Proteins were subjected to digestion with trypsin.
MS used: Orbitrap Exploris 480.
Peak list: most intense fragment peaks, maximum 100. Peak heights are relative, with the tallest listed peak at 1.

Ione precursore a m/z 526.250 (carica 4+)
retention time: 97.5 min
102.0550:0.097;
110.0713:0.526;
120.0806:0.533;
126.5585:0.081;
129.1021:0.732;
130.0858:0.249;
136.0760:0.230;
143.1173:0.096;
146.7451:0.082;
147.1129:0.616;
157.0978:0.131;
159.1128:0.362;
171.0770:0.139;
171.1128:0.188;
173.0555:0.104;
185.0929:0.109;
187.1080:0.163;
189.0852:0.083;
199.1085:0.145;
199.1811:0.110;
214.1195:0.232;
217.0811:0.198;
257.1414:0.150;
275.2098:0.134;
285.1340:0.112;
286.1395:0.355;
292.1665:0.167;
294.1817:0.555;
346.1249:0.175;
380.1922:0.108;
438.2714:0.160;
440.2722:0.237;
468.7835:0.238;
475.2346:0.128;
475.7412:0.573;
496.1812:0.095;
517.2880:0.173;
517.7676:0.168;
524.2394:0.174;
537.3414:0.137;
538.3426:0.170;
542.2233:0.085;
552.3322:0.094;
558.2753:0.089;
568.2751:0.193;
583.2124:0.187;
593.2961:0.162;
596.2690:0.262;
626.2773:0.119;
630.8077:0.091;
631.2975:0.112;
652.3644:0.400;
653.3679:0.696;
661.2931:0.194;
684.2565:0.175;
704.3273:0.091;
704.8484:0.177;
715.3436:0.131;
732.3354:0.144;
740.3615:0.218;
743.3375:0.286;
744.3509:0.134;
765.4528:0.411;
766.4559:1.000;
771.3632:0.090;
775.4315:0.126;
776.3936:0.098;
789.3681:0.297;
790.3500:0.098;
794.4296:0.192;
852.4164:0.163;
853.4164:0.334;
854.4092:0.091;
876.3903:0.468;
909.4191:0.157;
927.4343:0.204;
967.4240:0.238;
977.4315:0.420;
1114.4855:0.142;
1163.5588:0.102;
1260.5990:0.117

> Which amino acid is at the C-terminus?
K, lysine.

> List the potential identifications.
VSEELHFPSVTSGAHDDFK
Confidence: firm, 99%

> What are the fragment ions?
{"E immonium": 102.06, "H immonium": 110.07, "F immonium": 120.08, "y1-H2O": 129.10, "y1-NH3": 130.09, "y1": 147.11, "a2": 159.11, "b2": 187.11, "y2": 294.18, "int(SEE)": 346.12, "int(ELH)": 380.19, "y4": 524.24, "b5": 558.28, "y12^2": 630.81, "y5": 661.29, "y13^2": 704.33, "y6": 732.34, "y7": 789.37, "y8": 876.39, "y9": 977.43, "y12": 1260.60}

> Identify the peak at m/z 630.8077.
The signal at m/z 630.8077 corresponds to y12^2, namely the last 12 residues (PSVTSGAHDDFK), charge 2+.

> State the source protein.
Mitochondrial inner membrane m-AAA protease component YTA10 (AFG3, P39925), residues 618 to 636.

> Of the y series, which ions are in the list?
y1, y2, y4, y5, y6, y7, y8, y9, y12 and y13.